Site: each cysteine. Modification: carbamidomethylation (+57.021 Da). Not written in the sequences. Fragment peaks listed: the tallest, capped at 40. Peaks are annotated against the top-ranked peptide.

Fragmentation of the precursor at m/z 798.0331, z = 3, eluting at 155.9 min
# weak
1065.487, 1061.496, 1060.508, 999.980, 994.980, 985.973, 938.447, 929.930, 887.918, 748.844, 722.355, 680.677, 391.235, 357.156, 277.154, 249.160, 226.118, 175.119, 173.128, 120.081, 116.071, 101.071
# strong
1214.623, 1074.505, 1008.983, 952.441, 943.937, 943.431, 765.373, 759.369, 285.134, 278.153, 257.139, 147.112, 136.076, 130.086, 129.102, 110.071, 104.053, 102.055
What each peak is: y1 147.112 | y2 278.153 | y3 391.235 | y1-H2O 129.102 | y1-NH3 130.086 | b7-H2O 759.369 | b16-H3PO4²⁺ 887.918 | b17-H3PO4²⁺ 952.441 | b18-H3PO4²⁺ 1008.983 | b19-H3PO4²⁺ 1074.505 | a1 102.055 | precursor-H3PO4³⁺ 765.373 | imm Q 101.071 | imm M 104.053 | imm F 120.081
Peptide candidates:
#1 EGSFRVTTAT(+79.97)EQAEREEIMK - 20%
#2 EGSFRVTT(+79.97)ATEQAEREEIMK - 20%
#3 EGS(+79.97)FRVTTATEQAEREEIMK - 10%
#4 EGSFRVT(+79.97)TATEQAEREEIMK - 10%
#5 something else - 40%
Observed mass: 2391.077 Da

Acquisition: The biological material was derived from Homo sapiens. Sample conditions: health: multiple myeloma; strain: AMO-1; extract: phosphopeptide enrichment (Fe3+-IMAC). Protease for the digest: trypsin. Spectra were recorded on Q Exactive Plus using HCD fragmentation.